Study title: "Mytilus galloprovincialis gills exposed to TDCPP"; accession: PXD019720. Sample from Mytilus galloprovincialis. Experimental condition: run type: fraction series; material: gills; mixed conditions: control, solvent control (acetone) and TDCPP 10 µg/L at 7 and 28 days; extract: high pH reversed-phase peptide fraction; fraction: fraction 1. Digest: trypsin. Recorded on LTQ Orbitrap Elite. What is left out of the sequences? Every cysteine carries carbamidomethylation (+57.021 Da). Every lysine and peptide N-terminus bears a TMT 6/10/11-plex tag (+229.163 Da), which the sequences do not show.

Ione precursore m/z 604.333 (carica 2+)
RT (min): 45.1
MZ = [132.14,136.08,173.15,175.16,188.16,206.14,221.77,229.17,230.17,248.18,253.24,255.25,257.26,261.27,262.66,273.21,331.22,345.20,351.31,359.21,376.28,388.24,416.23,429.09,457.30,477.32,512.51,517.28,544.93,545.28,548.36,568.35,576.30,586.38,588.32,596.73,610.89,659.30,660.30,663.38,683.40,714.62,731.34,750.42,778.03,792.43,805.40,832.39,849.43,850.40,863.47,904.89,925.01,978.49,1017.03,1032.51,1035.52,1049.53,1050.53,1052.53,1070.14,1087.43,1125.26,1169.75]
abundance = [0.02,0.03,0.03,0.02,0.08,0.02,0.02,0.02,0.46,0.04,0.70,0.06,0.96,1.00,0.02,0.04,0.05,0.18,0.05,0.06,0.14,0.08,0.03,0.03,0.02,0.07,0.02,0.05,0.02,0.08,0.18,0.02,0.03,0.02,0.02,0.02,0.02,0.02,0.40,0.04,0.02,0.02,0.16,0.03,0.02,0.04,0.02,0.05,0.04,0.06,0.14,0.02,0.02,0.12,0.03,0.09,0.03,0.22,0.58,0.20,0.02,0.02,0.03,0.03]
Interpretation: DAEDATK (99%)
Calculated monoisotopic mass: 1206.6498 Da
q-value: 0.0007
Observed mass: 1206.651 Da
Peak identities:
- y1 +K, 376.28
- y2 +T, 477.32
- y3 +A, 548.36
- y4 +D, 663.38
- y5 +E, 792.43
- y6 +A, 863.47
- b1 +D, 345.20
- b2 +A, 416.23
- b3 +E, 545.28
- b4 +D, 660.30
- b5 +A, 731.34
- b6 +T, 832.39
- a2, 388.24
- a3, 517.28
- cleaved tag, 230.17